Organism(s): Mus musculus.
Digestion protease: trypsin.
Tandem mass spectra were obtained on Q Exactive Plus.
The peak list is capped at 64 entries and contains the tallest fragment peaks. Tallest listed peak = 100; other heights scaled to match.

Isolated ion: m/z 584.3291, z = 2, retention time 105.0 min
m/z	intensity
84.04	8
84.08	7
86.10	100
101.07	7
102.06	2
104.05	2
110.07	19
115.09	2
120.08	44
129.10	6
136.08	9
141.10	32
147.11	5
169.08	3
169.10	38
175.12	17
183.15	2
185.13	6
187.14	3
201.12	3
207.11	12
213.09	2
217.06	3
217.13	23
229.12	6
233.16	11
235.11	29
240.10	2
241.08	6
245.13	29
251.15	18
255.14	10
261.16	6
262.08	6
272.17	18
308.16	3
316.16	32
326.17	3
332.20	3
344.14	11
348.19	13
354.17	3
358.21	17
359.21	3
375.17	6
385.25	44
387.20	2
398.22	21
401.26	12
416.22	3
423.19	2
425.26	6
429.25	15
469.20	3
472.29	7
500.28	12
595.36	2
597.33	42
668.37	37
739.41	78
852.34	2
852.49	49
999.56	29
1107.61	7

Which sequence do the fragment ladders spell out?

Precursor m/z 584.3291 at 2+ works out to 1166.644 Da neutral mass.

The y ions, taken from the C-terminus, build up from water plus a proton (19.018):
y1 175.12: +156.10 = R
y2 272.17: +97.05 = P
y3 385.25: +113.08 = L/I
y5 597.33: +212.08 = possibly D + P
y7 739.41: +142.08 = a gap consistent with A + A
y8 852.49: +113.08 = L/I
y9 999.56: +147.07 = F
Taking the last y ion from MH+ leaves 168.09 = possibly A + P

With a proton (1.007) as the starting point, the b ladder from the N-terminus reads:
b2 169.10: +168.09 = possibly A + P
b3 316.16: +147.06 = F
b4 429.25: +113.09 = L/I
b5 500.28: +71.03 = A
b7 668.37: +168.09 = possibly A + P

The complement of y 597.33 lies 71.05 from b 500.28: A
The complement of y 597.33 lies 97.04 from b 668.37: P
The complement of y 385.25 lies 115.04 from b 668.37: D

Together the steps give [gap 168.09]FLAAPDLPR, with each open stretch written as its mass. Any L could be I.

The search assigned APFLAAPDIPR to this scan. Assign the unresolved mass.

168.09 = AP (calculated 168.090)
Its calculated mass is 1166.645 Da, and the precursor gives 1166.644.

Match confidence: high, 99%
Peak labels:
- 175.12: y_1
- 272.17: y_2
- 385.25: y_3
- 597.33: y_5
- 739.41: y_7
- 852.49: y_8
- 999.56: y_9
- 169.10: b_2
- 316.16: b_3
- 429.25: b_4
- 500.28: b_5
- 668.37: b_7
- 255.14: y_2-NH3
- 141.10: a_2
- 401.26: a_4
- 472.29: a_5
- 185.13: internal LA
- 201.12: internal DI-CO
- 213.09: internal PD
- 217.13: internal PF-CO
- 229.12: internal DI
- 233.16: internal FL-CO
- 245.13: internal PF
- 261.16: internal FL
- 326.17: internal PDI
- 332.20: internal FLA
- 358.21: internal PFL
- 86.10: immonium L/I
- 120.08: immonium F